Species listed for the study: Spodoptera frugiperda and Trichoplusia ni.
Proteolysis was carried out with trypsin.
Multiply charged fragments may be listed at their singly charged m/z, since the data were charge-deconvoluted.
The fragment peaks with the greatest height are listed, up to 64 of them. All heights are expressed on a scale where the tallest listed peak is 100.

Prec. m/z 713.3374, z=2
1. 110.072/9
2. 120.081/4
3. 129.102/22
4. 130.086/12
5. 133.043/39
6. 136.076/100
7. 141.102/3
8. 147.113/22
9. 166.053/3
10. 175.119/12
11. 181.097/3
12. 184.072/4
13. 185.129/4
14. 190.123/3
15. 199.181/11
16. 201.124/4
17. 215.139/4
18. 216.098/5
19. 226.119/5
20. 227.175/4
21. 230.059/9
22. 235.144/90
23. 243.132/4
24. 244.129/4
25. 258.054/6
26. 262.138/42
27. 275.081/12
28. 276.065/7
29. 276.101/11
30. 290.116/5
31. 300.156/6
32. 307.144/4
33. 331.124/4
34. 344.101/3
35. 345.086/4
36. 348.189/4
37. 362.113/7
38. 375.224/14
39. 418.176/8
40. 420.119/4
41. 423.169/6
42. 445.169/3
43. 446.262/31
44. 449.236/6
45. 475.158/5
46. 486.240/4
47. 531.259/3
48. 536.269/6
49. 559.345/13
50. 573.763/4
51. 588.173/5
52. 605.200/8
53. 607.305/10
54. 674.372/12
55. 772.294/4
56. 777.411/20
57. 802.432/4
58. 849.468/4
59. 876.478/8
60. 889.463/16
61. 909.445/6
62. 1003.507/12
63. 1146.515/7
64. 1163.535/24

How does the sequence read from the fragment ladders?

The 2+ precursor at m/z 713.3374 corresponds to a neutral mass of 1424.660 Da.

y ions in order from the C-terminus, measured from water plus a proton (19.018):
y1 147.113: +128.095 = K
y2 262.138: +115.025 = D
y3 375.224: +113.086 = L/I
y4 446.262: +71.038 = A
y5 559.345: +113.083 = L/I
y6 674.372: +115.027 = D
y7 802.432: +128.060 = Q
y8 889.463: +87.031 = S
y9 1003.507: +114.044 = N
y10 1163.535: +160.028 = C(+57.02)
From: last y ion; to: whole peptide (MH+); difference: 262.13 = a gap that may be V + Y (this step gives no order)

The steps fix {262.13}C[Carbamidomethyl]NSQDLALDK, where a mass stands for residues that they leave open. Mass does not tell L from I, so L stands for either.

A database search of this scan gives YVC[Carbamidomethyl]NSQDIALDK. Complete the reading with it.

YV weighs 262.132, for the gap of 262.13.
The whole peptide comes to 1424.661 Da, against 1424.660 measured.

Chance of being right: 99%
Annotated peaks: [(136.08, "immonium Y"), (235.14, "a2"), (262.14, "y2"), (133.04, "immonium C(cam)"), (446.26, "y4"), (1163.54, "y10"), (129.10, "y1-H2O"), (147.11, "y1"), (889.46, "y8"), (375.22, "y3"), (559.35, "y5"), (275.08, "internal-C[Carbamidomethyl]N"), (1003.51, "y9"), (674.37, "y6"), (130.09, "y1-NH3"), (1146.52, "b10-H2O"), (362.11, "internal-C[Carbamidomethyl]NS"), (300.16, "internal-DIA"), (423.17, "b3"), (216.10, "internal-SQ"), (244.13, "y2-H2O"), (331.12, "internal-SQD"), (802.43, "y7"), (573.76, "y10-NH3++"), (185.13, "internal-IA"), (445.17, "internal-NSQD"), (344.10, "internal-C[Carbamidomethyl]NS-H2O")]